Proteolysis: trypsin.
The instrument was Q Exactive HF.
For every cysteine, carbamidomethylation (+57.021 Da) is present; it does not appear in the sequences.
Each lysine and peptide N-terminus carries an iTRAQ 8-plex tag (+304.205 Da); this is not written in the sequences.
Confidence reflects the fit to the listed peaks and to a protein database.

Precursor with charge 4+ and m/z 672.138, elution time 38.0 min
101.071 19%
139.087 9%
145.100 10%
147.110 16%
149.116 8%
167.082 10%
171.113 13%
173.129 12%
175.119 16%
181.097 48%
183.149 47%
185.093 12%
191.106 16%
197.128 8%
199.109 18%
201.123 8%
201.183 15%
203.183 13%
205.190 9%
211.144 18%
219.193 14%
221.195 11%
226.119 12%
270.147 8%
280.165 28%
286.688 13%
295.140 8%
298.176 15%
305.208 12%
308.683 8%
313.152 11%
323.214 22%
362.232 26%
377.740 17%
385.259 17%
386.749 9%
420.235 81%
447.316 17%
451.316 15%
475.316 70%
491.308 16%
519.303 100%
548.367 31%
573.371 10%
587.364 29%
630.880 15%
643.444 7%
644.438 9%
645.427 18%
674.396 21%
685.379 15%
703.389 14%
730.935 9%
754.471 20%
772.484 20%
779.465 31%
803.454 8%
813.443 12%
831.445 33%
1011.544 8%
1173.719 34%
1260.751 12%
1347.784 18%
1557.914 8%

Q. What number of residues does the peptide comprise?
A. Residue count: 20.

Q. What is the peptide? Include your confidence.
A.
1) DVPSQPTVPLSSPSTAKPLR [99%]

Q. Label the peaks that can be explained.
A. 519.303 [b2], 420.235 [b1], 1173.719 [y8], 831.445 [b5], 779.465 [y12 2+], 587.364 [y8 2+], 280.165 [internal-PTV-H2O], 674.396 [y10 2+], 101.071 [imm. Q], 1347.784 [y10], 385.259 [y3], 175.119 [y1], 491.308 [a2], 685.379 [b4-H2O], 298.176 [internal-PTV], 630.880 [y9 2+], 703.389 [b4], 1260.751 [y9], 813.443 [b5-H2O], 313.152 [internal-PSQ], 730.935 [y11 2+], 295.140 [internal-PSQ-H2O], 1557.914 [y12], 803.454 [a5], 1011.544 [b7-H2O], 643.444 [internal-KPL]

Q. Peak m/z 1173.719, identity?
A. Peak at m/z 1173.719, assigned y8: the last 8 residues (PSTAKPLR), charge 1+.